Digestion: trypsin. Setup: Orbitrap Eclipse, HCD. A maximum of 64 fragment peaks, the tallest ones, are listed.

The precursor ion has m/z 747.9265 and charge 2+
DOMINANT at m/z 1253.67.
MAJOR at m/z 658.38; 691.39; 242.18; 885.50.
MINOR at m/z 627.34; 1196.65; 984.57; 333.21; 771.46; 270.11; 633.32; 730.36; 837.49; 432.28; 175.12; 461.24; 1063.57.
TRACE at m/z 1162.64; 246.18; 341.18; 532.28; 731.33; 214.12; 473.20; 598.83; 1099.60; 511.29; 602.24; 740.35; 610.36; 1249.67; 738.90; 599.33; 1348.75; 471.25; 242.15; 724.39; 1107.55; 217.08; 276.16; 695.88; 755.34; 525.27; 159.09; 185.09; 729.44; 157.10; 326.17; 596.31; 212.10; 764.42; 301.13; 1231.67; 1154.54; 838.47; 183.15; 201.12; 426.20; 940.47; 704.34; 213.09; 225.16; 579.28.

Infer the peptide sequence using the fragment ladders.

The precursor's neutral mass is 1493.838 Da, given m/z 747.9265 and charge 2+.

Beginning at water plus a proton (19.018), read the y ions from the C-terminus:
y2 246.18: +227.16 = possibly K + V
y3 333.21: +87.03 = S
y4 432.28: +99.07 = V
y6 658.38: +226.10 = possibly E + P
y7 771.46: +113.08 = L/I
y8 885.50: +114.04 = N
y9 984.57: +99.07 = V
y10 1099.60: +115.03 = D
y11 1196.65: +97.05 = P
y12 1253.67: +57.02 = G
Last y ion to whole peptide (MH+): 241.18 = possibly K + L/I

With a proton (1.007) as the starting point, the b ladder from the N-terminus reads:
b2 242.18: +241.17 = possibly K + L/I
b? 511.29: +269.11 = residues not identified by this step
b? 610.36: +99.07 = V
b? 724.39: +114.03 = N
b? 837.49: +113.10 = L/I
b? 1063.57: +226.08 = possibly E + P
b? 1162.64: +99.07 = V
b? 1249.67: +87.03 = S
b? 1348.75: +99.08 = V
(MH+ - H2O) less the final b ion: 128.09 = K

These singly charged ions give only part of the sequence: <gap 241.17>GPDVNL<gap 226.08>VSVK. Each L may be isoleucine.

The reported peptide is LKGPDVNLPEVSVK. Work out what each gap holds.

LK accounts for the 241.17 gap (calc. 241.179).
PE accounts for the 226.08 gap (calc. 226.095).
The whole peptide comes to 1493.845 Da, against 1493.838 measured.

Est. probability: 0.99
Annotation: y(2) +VK (246.18), y(3) +S (333.21), y(4) +V (432.28), y(6) +PE (658.38), y(7) +L (771.46), y(8) +N (885.50), y(9) +V (984.57), y(10) +D (1099.60), y(11) +P (1196.65), y(11)++ (598.83), y(12) +G (1253.67), y(12)++ (627.34), y(13)++ +K (691.39), b(2) +LK (242.18), b(5) +GPD (511.29), b(6) +V (610.36), b(7) +N (724.39), b(8) +L (837.49), b(10) +PE (1063.57), b(11) +V (1162.64), b(12) +S (1249.67), b(13) +V (1348.75), b(2)-NH3 (225.16), b(12)-H2O (1231.67), internal PD-CO (185.09), internal PD (213.09), internal VN (214.12), internal GPD (270.11), internal PEV (326.17)